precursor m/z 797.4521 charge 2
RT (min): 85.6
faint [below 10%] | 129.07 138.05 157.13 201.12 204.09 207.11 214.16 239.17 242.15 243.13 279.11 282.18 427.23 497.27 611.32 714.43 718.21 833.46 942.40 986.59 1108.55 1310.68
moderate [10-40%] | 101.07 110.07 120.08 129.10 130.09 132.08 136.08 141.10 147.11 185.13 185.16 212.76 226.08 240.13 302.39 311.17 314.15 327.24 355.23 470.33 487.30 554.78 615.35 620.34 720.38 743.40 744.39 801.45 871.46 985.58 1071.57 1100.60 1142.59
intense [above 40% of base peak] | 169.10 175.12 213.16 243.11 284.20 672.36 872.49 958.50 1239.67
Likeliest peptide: VLAAPAISQAPEALSR (confident)
PTMs: none | Error: +0.7 ppm | Intensity explained: 52% | Cleavages seen: 9 of 15 | Residues whose order the peaks leave open: V1-L2, P5-A6, P11-S15
Fragment annotation: 101.07: imm Q, 141.10: int AP-CO, 157.13: int LA-CO, 169.10: int AP, 175.12: y1, 185.13: int LA, 185.16: a2, 201.12: int IS, 213.16: b2, 214.16: b2 iso1, 240.13: int AAP, 282.18: int PAI, 284.20: b3, 311.17: int AAPA, 327.24: a4, 355.23: b4, 427.23: y8-H2O^2+, 497.27: int PAISQ, 620.34: y12^2+, 672.36: y6, 743.40: y7, 871.46: y8, 958.50: y9, 1071.57: y10, 1239.67: y12

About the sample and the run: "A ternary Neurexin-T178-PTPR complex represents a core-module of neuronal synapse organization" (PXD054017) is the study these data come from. Species in the dataset: Mus musculus and Rattus norvegicus. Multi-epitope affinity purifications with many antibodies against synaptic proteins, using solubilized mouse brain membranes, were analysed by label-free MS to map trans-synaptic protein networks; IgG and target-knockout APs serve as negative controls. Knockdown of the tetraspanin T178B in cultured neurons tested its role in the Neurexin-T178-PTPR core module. Sample conditions: material: brain membrane fraction; treatment: none (input membranes); method: Q Exactive HF-X, HCD top25. Enzymatic digestion was performed using trypsin. The peptide ions were fragmented by HCD.